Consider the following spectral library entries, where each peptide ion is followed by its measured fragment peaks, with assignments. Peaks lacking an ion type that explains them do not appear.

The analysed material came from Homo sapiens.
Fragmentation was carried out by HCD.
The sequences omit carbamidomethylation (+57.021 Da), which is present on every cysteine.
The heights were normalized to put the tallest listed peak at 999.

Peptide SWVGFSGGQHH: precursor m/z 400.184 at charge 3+
[110.071]=208 = immonium H
[115.050]=248 = int GG
[120.081]=844 = immonium F
[129.102]=65 = int VG-28
[156.077]=265 = y1
[157.097]=81 = int VG
[159.092]=117 = immonium W
[177.102]=423 = int GF-28
[205.097]=126 = int GF
[207.113]=79 = int FS-28
[235.108]=89 = int FS
[246.124]=999 = a2
[268.122]=70 = y5(2+)
[274.118]=686 = b2
[293.135]=144 = y2
[311.638]=249 = y6(2+)
[380.168]=91 = int GGQH
[385.172]=150 = y7(2+)
[413.684]=173 = y8(2+)
[478.216]=126 = y4
[535.237]=454 = y5
[604.259]=105 = y6-18
[622.269]=729 = y6
[769.335]=104 = y7
[826.356]=253 = y8
Confidence: confident

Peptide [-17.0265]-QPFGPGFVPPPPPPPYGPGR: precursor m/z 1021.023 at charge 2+
[120.081]=144 = immonium F
[136.076]=75 = immonium Y
[167.118]=37 = int PP-28
[175.119]=66 = y1
[195.113]=90 = int PP
[302.150]=51 = int PFG
[359.171]=69 = int FGPG
[413.182]=104 = b4
[510.235]=38 = b5
[517.775]=244 = y10(2+)
[539.262]=140 = a6
[566.301]=143 = y11(2+)
[567.257]=520 = b6
[614.828]=230 = y12(2+)
[686.331]=154 = a7
[714.325]=133 = b7
[743.382]=46 = y7
[840.438]=66 = y8
[937.488]=78 = y9
[1034.544]=201 = y10
[1131.597]=86 = y11
[1228.648]=999 = y12
[1327.728]=89 = y13
Confidence: confident

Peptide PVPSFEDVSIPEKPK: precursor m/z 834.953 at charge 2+
[120.081]=22 = immonium F
[129.104]=39 = y1-18
[169.135]=268 = a2
[185.094]=29 = int PS
[197.131]=54 = b2
[227.105]=32 = int PE
[244.168]=125 = y2
[355.201]=129 = int PEK
[372.265]=33 = y3
[576.237]=71 = int PSFED
[598.361]=441 = y5
[675.304]=57 = int PSFEDV
[736.889]=999 = y13(2+)
[798.482]=177 = y7
[897.539]=47 = y8
[1141.631]=56 = y10
[1472.775]=255 = y13
Confidence: confident

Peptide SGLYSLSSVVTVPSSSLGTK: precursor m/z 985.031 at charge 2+
[129.102]=57 = y1-18
[136.076]=224 = immonium Y
[147.113]=49 = y1
[171.113]=42 = int GL
[201.123]=58 = int SL
[251.103]=37 = int YS
[258.145]=184 = b3
[305.182]=65 = y3
[418.266]=43 = y4
[421.208]=60 = b4
[490.230]=58 = b5-18
[505.298]=41 = y5
[508.241]=77 = b5
[593.332]=51 = a6
[603.315]=95 = b6-18
[621.325]=65 = b6
[690.348]=48 = b7-18
[708.356]=38 = b7
[758.405]=45 = y8-18
[776.416]=999 = y8
[875.485]=173 = y9
[976.532]=346 = y10
[1075.601]=433 = y11
[1174.669]=118 = y12
[1261.703]=151 = y13
[1348.736]=244 = y14
[1461.818]=51 = y15
[1548.854]=58 = y16
Confidence: confident

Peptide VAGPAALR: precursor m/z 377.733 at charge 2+
[127.087]=112 = int GP-28
[143.118]=784 = a2
[155.082]=114 = int GP
[171.113]=946 = b2
[175.120]=88 = y1
[228.135]=186 = b3
[264.169]=581 = y5(2+)
[292.681]=720 = y6(2+)
[359.240]=118 = y3
[368.730]=39 = parent-18(2+)
[430.279]=203 = y4
[527.332]=216 = y5
[584.354]=999 = y6
[655.390]=542 = y7
Confidence: confident